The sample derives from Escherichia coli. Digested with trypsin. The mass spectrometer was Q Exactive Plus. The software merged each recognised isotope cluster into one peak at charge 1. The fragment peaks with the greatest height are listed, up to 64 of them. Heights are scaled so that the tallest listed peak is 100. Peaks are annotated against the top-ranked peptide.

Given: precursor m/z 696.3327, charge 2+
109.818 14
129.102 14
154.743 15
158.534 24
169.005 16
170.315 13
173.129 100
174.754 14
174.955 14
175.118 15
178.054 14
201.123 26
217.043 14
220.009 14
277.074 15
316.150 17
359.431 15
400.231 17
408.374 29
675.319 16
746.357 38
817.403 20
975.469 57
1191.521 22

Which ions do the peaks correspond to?
173.129 = a2 | 175.118 = y1 | 201.123 = b2 | 316.150 = b3 | 400.231 = y3 | 746.357 = y6 | 817.403 = y7 | 975.469 = y9 | 1191.521 = y11

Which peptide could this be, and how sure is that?
  SIDTGTAMTNPQR | high, 99%

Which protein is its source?
Uncharacterized protein YieL (yieL, P31471), residues 107 to 119.

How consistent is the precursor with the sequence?
The deviation from the calculated m/z of 696.3328 is -0.2 ppm.

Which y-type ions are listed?
y1, y3, y6, y7, y9 and y11.